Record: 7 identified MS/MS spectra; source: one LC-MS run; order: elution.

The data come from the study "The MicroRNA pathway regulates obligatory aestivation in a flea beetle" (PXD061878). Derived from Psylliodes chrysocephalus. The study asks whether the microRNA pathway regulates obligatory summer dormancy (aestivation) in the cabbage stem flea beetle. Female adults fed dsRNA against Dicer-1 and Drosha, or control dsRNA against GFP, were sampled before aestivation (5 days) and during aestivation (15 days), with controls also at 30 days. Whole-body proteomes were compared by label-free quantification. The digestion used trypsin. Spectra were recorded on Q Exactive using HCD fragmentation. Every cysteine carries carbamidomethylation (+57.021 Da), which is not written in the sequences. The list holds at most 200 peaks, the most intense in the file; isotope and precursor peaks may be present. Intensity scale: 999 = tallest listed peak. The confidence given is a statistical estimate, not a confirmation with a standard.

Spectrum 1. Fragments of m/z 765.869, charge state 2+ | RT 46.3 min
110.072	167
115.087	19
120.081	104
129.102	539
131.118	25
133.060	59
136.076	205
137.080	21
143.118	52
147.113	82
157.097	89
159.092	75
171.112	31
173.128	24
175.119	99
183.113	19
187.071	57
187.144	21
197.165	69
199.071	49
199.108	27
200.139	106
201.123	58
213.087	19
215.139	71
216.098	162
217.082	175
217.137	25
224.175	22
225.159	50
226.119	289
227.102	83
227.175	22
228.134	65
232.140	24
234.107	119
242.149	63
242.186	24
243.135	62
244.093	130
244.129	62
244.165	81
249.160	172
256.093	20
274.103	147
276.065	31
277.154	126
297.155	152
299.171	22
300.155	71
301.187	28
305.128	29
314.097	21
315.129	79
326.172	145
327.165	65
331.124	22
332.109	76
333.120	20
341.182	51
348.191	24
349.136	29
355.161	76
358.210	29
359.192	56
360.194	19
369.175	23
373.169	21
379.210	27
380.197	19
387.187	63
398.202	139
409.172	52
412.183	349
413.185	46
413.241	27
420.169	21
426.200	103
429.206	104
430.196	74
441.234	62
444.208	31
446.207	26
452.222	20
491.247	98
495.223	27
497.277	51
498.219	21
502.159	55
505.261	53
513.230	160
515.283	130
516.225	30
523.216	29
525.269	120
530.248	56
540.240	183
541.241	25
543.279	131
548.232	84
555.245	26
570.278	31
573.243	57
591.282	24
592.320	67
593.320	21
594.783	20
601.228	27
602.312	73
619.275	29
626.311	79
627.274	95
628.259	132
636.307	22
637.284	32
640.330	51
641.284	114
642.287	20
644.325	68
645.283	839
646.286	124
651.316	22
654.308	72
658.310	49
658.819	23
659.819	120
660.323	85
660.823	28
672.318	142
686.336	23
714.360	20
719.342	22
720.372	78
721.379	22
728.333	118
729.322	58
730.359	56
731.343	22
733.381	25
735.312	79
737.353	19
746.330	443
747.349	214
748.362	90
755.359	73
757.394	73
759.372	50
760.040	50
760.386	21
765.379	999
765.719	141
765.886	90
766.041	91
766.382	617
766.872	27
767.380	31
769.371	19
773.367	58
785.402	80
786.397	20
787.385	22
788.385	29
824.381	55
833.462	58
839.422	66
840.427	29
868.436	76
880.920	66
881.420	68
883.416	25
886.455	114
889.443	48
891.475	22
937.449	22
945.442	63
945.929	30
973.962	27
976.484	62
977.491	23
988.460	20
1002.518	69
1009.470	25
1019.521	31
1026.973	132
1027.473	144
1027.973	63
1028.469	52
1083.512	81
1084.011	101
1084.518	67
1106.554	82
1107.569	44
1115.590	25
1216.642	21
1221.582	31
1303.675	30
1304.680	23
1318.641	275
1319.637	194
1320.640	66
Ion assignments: 129.102 a2, 143.118 internal GI-28, 157.097 b2, 171.112 internal GI, 187.071 internal EG, 187.144 internal IT-28, 199.108 internal TP, 215.139 internal IT, 216.098 y2-18, 217.082 y2-17, 226.119 b3-18, 234.107 y2, 243.135 internal IE, 244.093 internal DQ, 244.129 b3, 256.093 internal SEG-18, 274.103 internal SEG, 297.155 internal PQA, 300.155 internal EGI, 315.129 internal QAD, 327.165 internal TPQ, 331.124 y3-18, 332.109 y3-17, 349.136 y3, 355.161 b4-18, 373.169 b4, 387.187 internal SEGI, 398.202 internal TPQA, 412.183 b5-18, 413.185 b5-18 isotope, 413.241 internal GIEI, 420.169 y4, 430.196 b5, 441.234 internal EITP, 515.283 a6, 525.269 b6-18, 540.240 internal PQADQ, 541.241 internal PQADQ isotope, 543.279 b6, 548.232 y5, 627.274 y6-18, 628.259 y6-17, 644.325 a7, 645.283 y6, 646.286 y6 isotope, 654.308 b7-18, 672.318 b7, 746.330 y7, 785.402 b8, 868.436 b9-18, 886.455 b9, 988.460 y9
What it could be: {"GVSEGIEITPQADQS": "secure"}
Probably mixed in: KLYESAFHPDSGELQNVFGR (3+, m/z 765.38): 175.119 y1, 232.140 y2, 242.186 b2, 379.210 y3, 592.320 y5, 833.462 y7, 976.484 b8, 1019.521 y9, 1106.554 y10, 1221.582 y11, 1318.641 y12

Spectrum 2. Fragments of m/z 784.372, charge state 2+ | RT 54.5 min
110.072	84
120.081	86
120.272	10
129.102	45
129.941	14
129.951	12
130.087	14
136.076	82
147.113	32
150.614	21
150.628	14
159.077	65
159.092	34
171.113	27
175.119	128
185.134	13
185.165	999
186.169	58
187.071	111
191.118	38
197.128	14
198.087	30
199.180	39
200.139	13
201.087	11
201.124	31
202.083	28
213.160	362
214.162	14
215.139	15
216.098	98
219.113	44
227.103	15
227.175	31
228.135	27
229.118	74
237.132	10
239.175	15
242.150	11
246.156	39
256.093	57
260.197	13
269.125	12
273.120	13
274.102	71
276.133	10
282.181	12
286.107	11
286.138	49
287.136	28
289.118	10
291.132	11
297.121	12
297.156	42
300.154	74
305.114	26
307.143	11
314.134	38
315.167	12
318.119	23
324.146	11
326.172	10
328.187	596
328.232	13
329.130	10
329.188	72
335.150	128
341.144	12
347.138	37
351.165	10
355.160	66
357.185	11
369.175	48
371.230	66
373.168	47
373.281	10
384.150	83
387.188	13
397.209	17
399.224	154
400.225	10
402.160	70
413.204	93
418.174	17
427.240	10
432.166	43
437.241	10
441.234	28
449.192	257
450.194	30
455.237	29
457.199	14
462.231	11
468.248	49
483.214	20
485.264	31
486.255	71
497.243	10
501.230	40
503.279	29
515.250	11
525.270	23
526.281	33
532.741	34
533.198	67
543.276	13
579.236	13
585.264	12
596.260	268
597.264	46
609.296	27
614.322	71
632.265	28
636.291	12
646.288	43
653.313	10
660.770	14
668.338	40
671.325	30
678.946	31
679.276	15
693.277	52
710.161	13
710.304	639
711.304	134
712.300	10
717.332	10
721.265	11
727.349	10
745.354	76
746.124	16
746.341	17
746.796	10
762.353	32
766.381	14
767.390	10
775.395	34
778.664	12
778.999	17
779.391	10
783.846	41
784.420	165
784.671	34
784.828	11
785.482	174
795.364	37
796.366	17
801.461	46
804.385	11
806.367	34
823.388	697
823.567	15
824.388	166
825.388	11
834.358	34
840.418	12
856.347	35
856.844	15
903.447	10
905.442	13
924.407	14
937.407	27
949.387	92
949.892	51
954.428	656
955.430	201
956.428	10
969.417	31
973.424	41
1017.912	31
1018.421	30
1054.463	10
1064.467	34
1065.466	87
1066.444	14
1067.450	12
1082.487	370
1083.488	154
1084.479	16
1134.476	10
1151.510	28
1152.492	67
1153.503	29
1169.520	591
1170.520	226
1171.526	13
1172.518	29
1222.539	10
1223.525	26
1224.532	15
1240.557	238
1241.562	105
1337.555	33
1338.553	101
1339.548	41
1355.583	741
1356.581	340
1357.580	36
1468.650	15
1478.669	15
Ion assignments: 120.081 imm(F), 159.077 internal AS, 175.119 y1, 185.165 a2, 186.169 a2 isotope, 187.071 internal DA, 198.087 internal SQ-18, 200.139 internal LN-28, 201.124 internal ID-28, 213.160 b2, 214.162 b2 isotope, 216.098 internal SQ, 228.135 internal LN, 229.118 internal ID, 256.093 internal DAS-18, 269.125 internal ASQ-18, 274.102 internal DAS, 287.136 internal ASQ, 300.154 internal IDA, 318.119 y2-17, 328.187 b3, 329.130 internal SQM-18, 329.188 b3 isotope, 335.150 y2, 347.138 internal SQM, 371.230 a4, 387.188 internal IDAS, 399.224 b4, 400.225 b4 isotope, 402.160 internal DASQ, 418.174 internal ASQM, 432.166 y3-17, 449.192 y3, 450.194 y3 isotope, 468.248 b5-18, 486.255 b5, 579.236 y4-17, 585.264 y9^2+, 596.260 y4, 597.264 y4 isotope, 693.277 y5-17, 710.304 y5, 711.304 y5 isotope, 727.349 b7-18, 745.354 b7, 806.367 y6-17, 823.388 y6, 824.388 y6 isotope, 825.388 y6 2nd isotope, 937.407 y7-17, 954.428 y7, 955.430 y7 isotope, 956.428 y7 2nd isotope, 1065.466 y8-17, 1082.487 y8, 1083.488 y8 isotope, 1151.510 y9-18, 1152.492 y9-17, 1153.503 y9-17 isotope, 1169.520 y9, 1170.520 y9 isotope, 1171.526 y9 2nd isotope, 1222.539 y10-18, 1223.525 y10-17, 1224.532 y10-17 isotope, 1240.557 y10, 1241.562 y10 isotope, 1338.553 y11-17, 1339.548 y11-17 isotope, 1355.583 y11, 1356.581 y11 isotope, 1357.580 y11 2nd isotope
What it could be: {"VIDASQMLNFNCR": "secure"}

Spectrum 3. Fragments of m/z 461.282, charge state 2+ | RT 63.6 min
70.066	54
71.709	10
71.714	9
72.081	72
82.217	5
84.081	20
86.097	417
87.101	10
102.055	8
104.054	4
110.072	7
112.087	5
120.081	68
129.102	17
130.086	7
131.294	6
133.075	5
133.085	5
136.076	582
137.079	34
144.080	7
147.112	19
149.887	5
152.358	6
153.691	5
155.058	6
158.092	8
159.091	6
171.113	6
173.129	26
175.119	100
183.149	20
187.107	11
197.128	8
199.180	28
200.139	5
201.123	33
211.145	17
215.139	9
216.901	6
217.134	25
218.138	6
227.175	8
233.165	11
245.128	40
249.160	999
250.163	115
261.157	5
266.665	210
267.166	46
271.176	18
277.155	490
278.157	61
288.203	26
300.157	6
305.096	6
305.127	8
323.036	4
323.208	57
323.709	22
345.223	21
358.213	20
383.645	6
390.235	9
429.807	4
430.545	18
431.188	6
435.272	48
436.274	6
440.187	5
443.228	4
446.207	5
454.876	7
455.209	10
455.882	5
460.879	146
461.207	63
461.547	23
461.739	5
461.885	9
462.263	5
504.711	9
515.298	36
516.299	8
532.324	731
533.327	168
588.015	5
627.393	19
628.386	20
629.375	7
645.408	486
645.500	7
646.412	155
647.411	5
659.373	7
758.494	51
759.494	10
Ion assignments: 70.066 imm(P), 86.097 imm(L/I), 87.101 imm(L/I) isotope, 112.087 imm(R-17), 120.081 imm(F), 136.076 imm(Y), 137.079 imm(Y) isotope, 158.092 y1-17, 175.119 y1, 183.149 internal LP-28, 199.180 internal IL-28, 211.145 internal LP, 217.134 internal PF-28, 218.138 internal PF-28 isotope, 227.175 internal IL, 245.128 internal PF, 249.160 a2, 250.163 a2 isotope, 266.665 y4^2+, 267.166 y4^2+ isotope, 271.176 y2-17, 277.155 b2, 278.157 b2 isotope, 288.203 y2, 323.208 y5^2+, 323.709 y5^2+ isotope, 358.213 internal LPF, 390.235 b3, 435.272 y3, 436.274 y3 isotope, 515.298 y4-17, 516.299 y4-17 isotope, 532.324 y4, 533.327 y4 isotope, 628.386 y5-17, 645.408 y5, 646.412 y5 isotope, 647.411 y5 2nd isotope, 758.494 y6, 759.494 y6 isotope
What it could be: {"YILPFLR": "secure"}

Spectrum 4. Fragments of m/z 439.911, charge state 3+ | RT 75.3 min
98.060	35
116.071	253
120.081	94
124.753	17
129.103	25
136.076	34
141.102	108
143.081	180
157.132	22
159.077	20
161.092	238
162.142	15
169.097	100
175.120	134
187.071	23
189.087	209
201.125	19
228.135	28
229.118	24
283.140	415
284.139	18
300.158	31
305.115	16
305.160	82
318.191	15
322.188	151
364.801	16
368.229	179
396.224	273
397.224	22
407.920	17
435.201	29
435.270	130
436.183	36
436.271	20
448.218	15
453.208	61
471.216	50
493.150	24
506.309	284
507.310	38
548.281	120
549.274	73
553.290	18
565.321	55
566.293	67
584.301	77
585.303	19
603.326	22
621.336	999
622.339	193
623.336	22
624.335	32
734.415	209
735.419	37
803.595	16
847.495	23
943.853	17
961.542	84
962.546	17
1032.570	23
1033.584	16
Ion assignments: 120.081 imm(F), 141.102 internal PA-28, 159.077 internal DA-28, 161.092 a2, 169.097 internal PA, 175.120 y1, 187.071 internal DA, 189.087 b2, 228.135 internal NI, 229.118 internal ID, 283.140 internal PAN, 305.160 y2-17, 322.188 y2, 396.224 internal PANI, 397.224 internal PANI isotope, 435.270 y3, 436.271 y3 isotope, 453.208 b5-18, 471.216 b5, 506.309 y4, 507.310 y4 isotope, 565.321 y10^2+, 566.293 b6-18, 584.301 b6, 585.303 b6 isotope, 603.326 y5-18, 621.336 y5, 622.339 y5 isotope, 623.336 y5 2nd isotope, 624.335 internal PANIID, 734.415 y6, 735.419 y6 isotope, 847.495 y7, 961.542 y8, 962.546 y8 isotope, 1032.570 y9
What it could be: {"STPANIIDALFR": "secure"}

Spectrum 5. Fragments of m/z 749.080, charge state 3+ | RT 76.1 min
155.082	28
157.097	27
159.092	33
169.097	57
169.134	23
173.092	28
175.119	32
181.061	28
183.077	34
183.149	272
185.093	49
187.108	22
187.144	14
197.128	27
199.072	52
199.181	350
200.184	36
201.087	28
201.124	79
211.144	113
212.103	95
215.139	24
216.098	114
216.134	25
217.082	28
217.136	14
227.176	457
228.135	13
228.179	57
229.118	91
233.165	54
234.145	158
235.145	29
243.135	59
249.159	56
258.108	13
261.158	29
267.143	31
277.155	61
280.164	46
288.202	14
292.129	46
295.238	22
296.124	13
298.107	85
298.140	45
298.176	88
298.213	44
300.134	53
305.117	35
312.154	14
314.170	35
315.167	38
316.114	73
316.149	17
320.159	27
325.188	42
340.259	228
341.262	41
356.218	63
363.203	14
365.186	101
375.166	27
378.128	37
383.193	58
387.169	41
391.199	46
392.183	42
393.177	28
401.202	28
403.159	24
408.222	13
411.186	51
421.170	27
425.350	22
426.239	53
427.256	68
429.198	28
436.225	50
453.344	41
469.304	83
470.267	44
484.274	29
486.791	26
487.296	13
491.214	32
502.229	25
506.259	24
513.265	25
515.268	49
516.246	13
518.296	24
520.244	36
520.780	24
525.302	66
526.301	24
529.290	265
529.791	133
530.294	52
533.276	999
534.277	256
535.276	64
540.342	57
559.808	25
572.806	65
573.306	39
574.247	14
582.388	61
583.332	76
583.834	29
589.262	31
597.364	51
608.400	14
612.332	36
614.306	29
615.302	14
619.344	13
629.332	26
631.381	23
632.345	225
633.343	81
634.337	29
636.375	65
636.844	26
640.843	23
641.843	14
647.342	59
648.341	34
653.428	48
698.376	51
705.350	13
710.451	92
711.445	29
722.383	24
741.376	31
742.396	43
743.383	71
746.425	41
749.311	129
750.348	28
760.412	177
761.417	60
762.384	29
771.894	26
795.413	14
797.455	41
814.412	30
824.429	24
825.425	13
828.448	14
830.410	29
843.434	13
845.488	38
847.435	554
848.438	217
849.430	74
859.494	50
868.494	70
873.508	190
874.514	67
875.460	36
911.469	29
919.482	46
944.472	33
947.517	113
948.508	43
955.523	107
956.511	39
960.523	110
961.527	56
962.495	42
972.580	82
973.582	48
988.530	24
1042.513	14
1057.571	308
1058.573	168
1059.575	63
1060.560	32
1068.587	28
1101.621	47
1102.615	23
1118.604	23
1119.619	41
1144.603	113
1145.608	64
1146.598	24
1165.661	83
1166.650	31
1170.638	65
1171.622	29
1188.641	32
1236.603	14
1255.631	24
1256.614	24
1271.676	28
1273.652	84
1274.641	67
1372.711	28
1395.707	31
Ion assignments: 157.097 internal SP-28, 169.097 internal PA, 169.134 internal VP-28, 173.092 internal EA-28, 183.077 internal EA-18, 183.149 internal PI-28, 185.093 internal SP, 197.128 internal VP, 199.072 internal ES-18, 199.181 a2, 200.184 a2 isotope, 201.087 internal EA, 201.124 internal IS, 211.144 internal PI, 215.139 internal LE-28, 216.098 internal SQ, 216.134 y2-18, 217.082 internal ES, 227.176 b2, 228.135 internal QV, 228.179 b2 isotope, 229.118 internal VE, 234.145 y2, 243.135 internal LE, 258.108 internal EAG, 267.143 y5^2+, 280.164 internal SPI-18, 292.129 internal AGY, 298.140 internal VES-18, 298.176 internal SPI, 314.170 internal LEA, 315.167 internal SQV, 316.149 internal VES, 320.159 internal GYV, 325.188 internal QVP, 340.259 b3, 341.262 b3 isotope, 356.218 internal LLE, 365.186 y3, 387.169 internal PAMS, 391.199 internal AGYV, 392.183 internal YVE, 421.170 internal EAGY, 425.350 a4, 426.239 internal PISQ, 427.256 internal LLEA, 436.225 y4, 453.344 b4, 469.304 internal LLLE, 515.268 y5-18, 516.246 y5-17, 520.780 y10-17^2+, 525.302 internal PISQV, 526.301 internal PISQV isotope, 529.290 y10^2+, 529.791 y10^2+ isotope, 530.294 y10^2+ 2nd isotope, 533.276 y5, 534.277 y5 isotope, 535.276 y5 2nd isotope, 572.806 y11^2+, 573.306 y11^2+ isotope, 582.388 b5, 632.345 y6, 633.343 y6 isotope, 653.428 b6, 710.451 b7, 742.396 y7-18, 743.383 y7-17, 760.412 y7, 761.417 y7 isotope, 830.410 y8-17, 847.435 y8, 848.438 y8 isotope, 873.508 b8, 874.514 b8 isotope, 944.472 y18-18^2+, 960.523 y9, 961.527 y9 isotope, 972.580 b9, 973.582 b9 isotope, 1057.571 y10, 1058.573 y10 isotope, 1059.575 y10 2nd isotope, 1101.621 b10, 1102.615 b10 isotope, 1144.603 y11, 1145.608 y11 isotope, 1170.638 b11-18, 1255.631 y12-18, 1256.614 y12-17, 1273.652 y12, 1372.711 y13
What it could be: {"ILLLEAGYVESPISQVPAMSK": "secure"}

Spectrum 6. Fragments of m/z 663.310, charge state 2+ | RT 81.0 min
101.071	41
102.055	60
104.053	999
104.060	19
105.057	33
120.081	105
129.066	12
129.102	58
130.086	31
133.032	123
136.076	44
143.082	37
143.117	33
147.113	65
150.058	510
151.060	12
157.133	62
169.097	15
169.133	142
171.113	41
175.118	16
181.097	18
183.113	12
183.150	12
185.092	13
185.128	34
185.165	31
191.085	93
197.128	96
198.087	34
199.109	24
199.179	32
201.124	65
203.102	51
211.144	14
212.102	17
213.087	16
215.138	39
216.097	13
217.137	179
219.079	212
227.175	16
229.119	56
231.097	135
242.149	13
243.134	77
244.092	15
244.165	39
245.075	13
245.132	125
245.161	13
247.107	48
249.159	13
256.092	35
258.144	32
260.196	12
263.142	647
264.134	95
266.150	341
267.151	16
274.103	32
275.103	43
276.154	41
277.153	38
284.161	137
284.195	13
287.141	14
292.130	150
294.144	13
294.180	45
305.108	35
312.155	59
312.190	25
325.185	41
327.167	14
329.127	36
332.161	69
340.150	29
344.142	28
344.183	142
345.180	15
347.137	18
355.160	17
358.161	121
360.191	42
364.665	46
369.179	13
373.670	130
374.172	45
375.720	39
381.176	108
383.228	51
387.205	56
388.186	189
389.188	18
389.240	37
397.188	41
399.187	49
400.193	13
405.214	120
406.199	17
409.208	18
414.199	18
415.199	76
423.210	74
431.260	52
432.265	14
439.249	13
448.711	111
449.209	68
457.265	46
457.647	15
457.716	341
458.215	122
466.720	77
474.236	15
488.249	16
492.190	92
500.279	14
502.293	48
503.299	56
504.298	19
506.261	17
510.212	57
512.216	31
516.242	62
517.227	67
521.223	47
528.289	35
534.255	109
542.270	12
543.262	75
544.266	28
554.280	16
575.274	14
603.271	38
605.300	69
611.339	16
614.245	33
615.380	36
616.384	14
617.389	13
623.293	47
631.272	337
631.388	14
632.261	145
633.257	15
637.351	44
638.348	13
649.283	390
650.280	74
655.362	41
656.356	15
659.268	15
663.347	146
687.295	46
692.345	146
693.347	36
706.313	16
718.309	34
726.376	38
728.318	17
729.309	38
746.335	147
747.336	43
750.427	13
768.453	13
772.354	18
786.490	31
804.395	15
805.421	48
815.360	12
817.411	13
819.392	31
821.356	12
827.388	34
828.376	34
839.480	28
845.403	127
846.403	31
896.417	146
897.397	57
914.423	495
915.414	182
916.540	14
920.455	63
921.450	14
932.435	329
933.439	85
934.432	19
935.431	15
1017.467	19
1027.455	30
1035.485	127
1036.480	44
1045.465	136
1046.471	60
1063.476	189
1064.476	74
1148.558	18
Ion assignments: 101.071 a1, 102.055 imm(E), 104.053 imm(M), 105.057 imm(M) isotope, 136.076 imm(Y), 150.058 y1, 151.060 y1 isotope, 169.133 internal PV-28, 185.092 internal DP-28, 191.085 internal SM-28, 197.128 internal PV, 213.087 internal DP, 215.138 internal LE-28, 219.079 internal SM, 243.134 internal LE, 245.075 internal ED, 245.132 y2-18, 249.159 internal YL-28, 263.142 y2, 264.134 a2, 266.150 internal PVS-18, 267.151 internal PVS-18 isotope, 275.103 b2-17, 277.153 internal YL, 284.161 internal PVS, 292.130 b2, 312.155 internal DPV, 332.161 internal SMI, 340.150 internal LED-18, 358.161 internal LED, 387.205 b3-18, 388.186 b3-17, 389.188 b3-17 isotope, 399.187 internal DPVS, 400.193 internal DPVS isotope, 405.214 b3, 406.199 internal YLE, 415.199 internal PVSM, 506.261 a4, 516.242 b4-18, 517.227 b4-17, 521.223 internal YLED, 528.289 internal PVSMI, 534.255 b4, 631.272 b5-18, 632.261 b5-17, 649.283 b5, 650.280 b5 isotope, 728.318 b6-18, 729.309 b6-17, 746.335 b6, 747.336 b6 isotope, 817.411 a7, 827.388 b7-18, 828.376 b7-17, 845.403 b7, 846.403 b7 isotope, 914.423 b8-18, 915.414 b8-17, 932.435 b8, 933.439 b8 isotope, 1035.485 a9, 1036.480 a9 isotope, 1045.465 b9-18, 1046.471 b9-18 isotope, 1063.476 b9, 1064.476 b9 isotope
What it could be: {"QYLEDPVSMIM": "secure"}

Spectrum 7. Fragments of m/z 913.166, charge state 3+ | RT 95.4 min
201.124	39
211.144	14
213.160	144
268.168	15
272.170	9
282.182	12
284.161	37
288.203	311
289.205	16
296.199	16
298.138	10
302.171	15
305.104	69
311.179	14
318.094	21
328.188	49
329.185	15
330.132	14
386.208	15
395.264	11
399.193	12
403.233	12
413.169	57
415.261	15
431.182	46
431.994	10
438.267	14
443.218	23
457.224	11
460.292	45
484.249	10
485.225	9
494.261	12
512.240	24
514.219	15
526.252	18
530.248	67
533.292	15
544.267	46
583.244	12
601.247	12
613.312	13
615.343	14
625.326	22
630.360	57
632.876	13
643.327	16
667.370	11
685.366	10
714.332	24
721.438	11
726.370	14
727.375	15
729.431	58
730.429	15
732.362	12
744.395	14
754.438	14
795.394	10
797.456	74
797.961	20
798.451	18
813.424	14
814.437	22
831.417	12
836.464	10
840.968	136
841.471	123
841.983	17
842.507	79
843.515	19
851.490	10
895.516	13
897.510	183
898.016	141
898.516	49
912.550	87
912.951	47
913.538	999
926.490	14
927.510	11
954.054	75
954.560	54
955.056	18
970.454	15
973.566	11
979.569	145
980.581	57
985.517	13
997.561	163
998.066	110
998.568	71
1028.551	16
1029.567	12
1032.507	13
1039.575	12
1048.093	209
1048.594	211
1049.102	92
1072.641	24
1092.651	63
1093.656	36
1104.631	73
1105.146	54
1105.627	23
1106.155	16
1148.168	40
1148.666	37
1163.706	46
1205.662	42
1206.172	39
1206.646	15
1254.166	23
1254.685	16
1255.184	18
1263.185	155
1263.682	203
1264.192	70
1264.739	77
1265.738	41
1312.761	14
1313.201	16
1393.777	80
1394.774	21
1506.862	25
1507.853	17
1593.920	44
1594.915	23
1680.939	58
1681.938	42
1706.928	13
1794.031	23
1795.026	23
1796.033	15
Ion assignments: 201.124 internal SL, 213.160 b2, 284.161 internal SLT-18, 288.203 y2, 289.205 y2 isotope, 302.171 internal SLT, 318.094 internal DDS, 328.188 b3, 330.132 internal VDD, 386.208 y3-17, 403.233 y3, 431.182 internal DDSL, 443.218 b4, 512.240 b5-18, 530.248 b5, 625.326 b6-18, 630.360 y5, 632.876 y11^2+, 643.327 b6, 726.370 b7-18, 729.431 y6, 730.429 y6 isotope, 797.456 y14^2+, 797.961 y14^2+ isotope, 831.417 b8, 840.968 y15^2+, 841.471 y15^2+ isotope, 842.507 y7, 843.515 y7 isotope, 897.510 y16^2+, 898.016 y16^2+ isotope, 898.516 y16^2+ 2nd isotope, 926.490 b9-18, 954.054 y17^2+, 954.560 y17^2+ isotope, 955.056 y17^2+ 2nd isotope, 979.569 y8, 997.561 y18^2+, 998.066 y18^2+ isotope, 998.568 y18^2+ 2nd isotope, 1039.575 b10-18, 1048.093 y19^2+, 1048.594 y19^2+ isotope, 1049.102 y19^2+ 2nd isotope, 1092.651 y9, 1093.656 y9 isotope, 1104.631 y20^2+, 1148.168 y21^2+, 1148.666 y21^2+ isotope, 1163.706 y10, 1205.662 y22^2+, 1206.172 y22^2+ isotope, 1254.166 y23-18^2+, 1254.685 y23-17^2+, 1255.184 y23-17^2+ isotope, 1263.185 y23^2+, 1263.682 y23^2+ isotope, 1264.192 y23^2+ 2nd isotope, 1264.739 y11, 1265.738 y11 isotope, 1393.777 y12, 1394.774 y12 isotope, 1506.862 y13, 1507.853 y13 isotope, 1593.920 y14, 1594.915 y14 isotope, 1680.939 y15, 1681.938 y15 isotope, 1794.031 y16, 1795.026 y16 isotope, 1796.033 y16 2nd isotope
What it could be: {"LVDDSLTSILSSLETALHLVNLDLR": "probable"}